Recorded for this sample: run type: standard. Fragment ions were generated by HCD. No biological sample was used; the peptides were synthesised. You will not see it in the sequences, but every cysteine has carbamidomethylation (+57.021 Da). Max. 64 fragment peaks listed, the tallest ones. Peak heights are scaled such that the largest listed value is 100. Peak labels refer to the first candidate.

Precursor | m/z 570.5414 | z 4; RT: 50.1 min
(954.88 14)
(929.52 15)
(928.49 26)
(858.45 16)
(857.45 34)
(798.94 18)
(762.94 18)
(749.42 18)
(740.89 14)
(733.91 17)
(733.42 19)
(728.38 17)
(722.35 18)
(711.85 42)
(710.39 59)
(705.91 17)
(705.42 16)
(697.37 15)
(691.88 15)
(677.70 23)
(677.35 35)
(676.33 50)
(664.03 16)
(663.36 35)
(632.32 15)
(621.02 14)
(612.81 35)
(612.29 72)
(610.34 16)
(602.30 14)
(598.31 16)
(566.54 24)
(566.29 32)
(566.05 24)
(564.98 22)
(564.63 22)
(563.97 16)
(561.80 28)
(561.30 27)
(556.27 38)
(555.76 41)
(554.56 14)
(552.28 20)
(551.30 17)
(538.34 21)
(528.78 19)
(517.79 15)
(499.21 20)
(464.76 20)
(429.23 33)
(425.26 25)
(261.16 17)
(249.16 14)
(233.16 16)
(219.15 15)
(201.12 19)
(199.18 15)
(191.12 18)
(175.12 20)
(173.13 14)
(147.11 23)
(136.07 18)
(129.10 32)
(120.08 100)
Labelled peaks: 120.08 is imm F | 175.12 is y1 | 261.16 is y4-NH3^2 | 425.26 is y3 | 429.23 is y7^2 | 464.76 is y8^2 | 499.21 is b8^2 | 528.78 is y9^2 | 538.34 is y4 | 555.76 is b9^2 | 566.05 is p-H2O^4 | 566.29 is p-NH3^4 | 566.54 is p-NH3^4+i | 612.29 is b10^2 | 663.36 is y17^3 | 676.33 is b11^2 | 697.37 is y12-H2O^2 | 710.39 is y6 | 711.85 is b12^2 | 857.45 is y7 | 928.49 is y8
Candidate sequences:
  MCHKPDVELLQAFGDILHR [0.99]
Mods: only the fixed ones
Chemical formula: C100H159N29O28S2
Precursor error: +0.6 ppm
Precursor neutral mass: 2278.136 Da
Order taken from the database: M1-C2, H3-E8, G14-D15, L17-H18